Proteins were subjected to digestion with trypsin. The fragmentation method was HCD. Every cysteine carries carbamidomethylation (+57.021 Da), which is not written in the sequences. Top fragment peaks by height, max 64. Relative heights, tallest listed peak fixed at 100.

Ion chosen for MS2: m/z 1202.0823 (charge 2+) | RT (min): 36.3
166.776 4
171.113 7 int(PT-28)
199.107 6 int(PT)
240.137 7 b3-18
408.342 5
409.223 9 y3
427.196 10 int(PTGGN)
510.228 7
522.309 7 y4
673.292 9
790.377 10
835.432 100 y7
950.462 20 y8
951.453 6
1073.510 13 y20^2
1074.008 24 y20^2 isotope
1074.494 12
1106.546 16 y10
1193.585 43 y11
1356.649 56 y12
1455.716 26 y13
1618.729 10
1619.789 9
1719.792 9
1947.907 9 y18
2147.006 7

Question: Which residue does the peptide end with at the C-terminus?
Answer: R = arginine.

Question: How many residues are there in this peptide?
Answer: The peptide has 23 residues.

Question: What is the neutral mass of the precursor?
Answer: 2402.150 Da, i.e. (m/z − 1.00728) × 2.

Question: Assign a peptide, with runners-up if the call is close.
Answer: GSIPTGGNTYVYSGVDPSELFSR, probability 0.99

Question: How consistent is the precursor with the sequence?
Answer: Expected m/z 1202.0768; deviation +4.6 ppm.

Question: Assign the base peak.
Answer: The ion at m/z 835.432 is y7, corresponding to the last 7 residues (PSELFSR), charge 1+.